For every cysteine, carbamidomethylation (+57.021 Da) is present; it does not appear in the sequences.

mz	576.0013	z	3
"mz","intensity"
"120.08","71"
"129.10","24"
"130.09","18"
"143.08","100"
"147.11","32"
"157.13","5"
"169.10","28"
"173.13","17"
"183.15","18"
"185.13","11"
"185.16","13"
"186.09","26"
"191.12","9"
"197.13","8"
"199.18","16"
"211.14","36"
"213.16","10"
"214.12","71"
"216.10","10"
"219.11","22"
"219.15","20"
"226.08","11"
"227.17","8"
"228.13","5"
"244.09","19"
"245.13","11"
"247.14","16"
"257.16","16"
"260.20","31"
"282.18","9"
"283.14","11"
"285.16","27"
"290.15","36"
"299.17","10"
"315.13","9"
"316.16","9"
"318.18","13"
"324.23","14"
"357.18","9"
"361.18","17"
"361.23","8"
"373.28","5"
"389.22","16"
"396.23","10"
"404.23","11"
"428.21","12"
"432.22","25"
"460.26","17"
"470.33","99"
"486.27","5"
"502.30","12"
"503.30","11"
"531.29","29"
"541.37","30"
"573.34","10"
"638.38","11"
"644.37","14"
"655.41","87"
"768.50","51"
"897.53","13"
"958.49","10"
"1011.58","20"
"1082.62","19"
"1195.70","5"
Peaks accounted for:
Imm-F 120.08
y1-H2O 129.10
y1-NH3 130.09
b2 143.08
y1 147.11
int. LA-CO 157.13
int. AP 169.10
int. PL-CO 183.15
int. LA 185.13
int. VL-CO 185.16
int. AN 186.09
int. AF-CO 191.12
int. LL-CO 199.18
int. PL 211.14
int. VL 213.16
b3 214.12
int. NE-CO 216.10
int. AF 219.11
int. FV-CO 219.15
int. NE-H2O 226.08
int. LL 227.17
int. LN 228.13
int. NE 244.09
int. FV 247.14
a4 257.16
y2 260.20
int. APL 282.18
int. NAP 283.14
b4 285.16
int. AAF 290.15
int. LAN 299.17
int. ANE 315.13
int. AFV 318.18
int. PLL 324.23
int. NEL 357.18
y3 373.28
int. AAFV 389.22
int. LNAP 396.23
a5 404.23
int. LANE 428.21
b5 432.22
y4 470.33
a6 503.30
b6 531.29
y5 541.37
y6-NH3 638.38
b7 644.37
y6 655.41
y7 768.50
y8 897.53
y9 1011.58
y10 1082.62
y11 1195.70
Plausible peptides:
1) AAAAFVLANELNAPLLK 0.99
Modifications: none
Chemical formula: C80H132N20O22
Calculated monoisotopic mass: 1724.9825 Da
Precursor error: -0.3 ppm
Bond coverage: 15 of 16
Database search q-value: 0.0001
Protein: Importin-5 (IPO5, A0A674GMR7)
Protein's organism: Taeniopygia guttata
Precursor neutral mass: 1724.982 Da
Residues the ladder does not order: none

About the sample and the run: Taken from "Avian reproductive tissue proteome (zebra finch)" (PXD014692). The biological source of the sample is Taeniopygia guttata. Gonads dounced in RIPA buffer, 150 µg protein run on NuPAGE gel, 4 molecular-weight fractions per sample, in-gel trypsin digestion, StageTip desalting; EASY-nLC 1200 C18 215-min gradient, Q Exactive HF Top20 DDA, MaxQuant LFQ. Experimental condition: run type: fraction series; extract: RIPA buffer protein extract, SDS-PAGE in-gel tryptic digest. The protease here was trypsin. For these spectra the fragmentation method was HCD.